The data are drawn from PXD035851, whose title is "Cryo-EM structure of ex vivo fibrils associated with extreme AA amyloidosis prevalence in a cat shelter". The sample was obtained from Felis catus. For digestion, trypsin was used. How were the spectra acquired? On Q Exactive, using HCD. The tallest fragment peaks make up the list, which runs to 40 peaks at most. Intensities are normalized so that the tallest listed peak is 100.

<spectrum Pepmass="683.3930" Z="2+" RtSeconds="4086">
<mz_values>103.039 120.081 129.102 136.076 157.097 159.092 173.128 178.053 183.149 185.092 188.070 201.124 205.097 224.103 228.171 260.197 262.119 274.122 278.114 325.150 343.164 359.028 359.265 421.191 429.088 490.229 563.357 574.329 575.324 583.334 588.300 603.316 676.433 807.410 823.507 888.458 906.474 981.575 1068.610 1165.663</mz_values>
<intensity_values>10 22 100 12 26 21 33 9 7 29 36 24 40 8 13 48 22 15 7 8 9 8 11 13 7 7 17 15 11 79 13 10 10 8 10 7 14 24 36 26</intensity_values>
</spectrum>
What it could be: {"LSPSGTFLGFVKL": 0.99}
Formula: C66H104N14O17
Mass error: +0.8 ppm
Share of listed intensity explained: 59%
Bonds covered: 8 of 12
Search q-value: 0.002
Measured neutral mass: 1364.771 Da
Cleavage: one end was not made by the enzyme
Matched peaks: 120.08: imm. F; 157.10: SP-28 internal; 173.13: a2; 185.09: SP internal; 201.12: b2; 205.10: GF internal; 228.17: VK internal; 260.20: y2; 343.16: PSGT internal; 359.27: y3; 490.23: PSGTF internal; 563.36: y5; 574.33: y11-18^2+; 583.33: y11^2+; 603.32: PSGTFL internal; 676.43: y6; 823.51: y7; 981.58: y9; 1068.61: y10; 1165.66: y11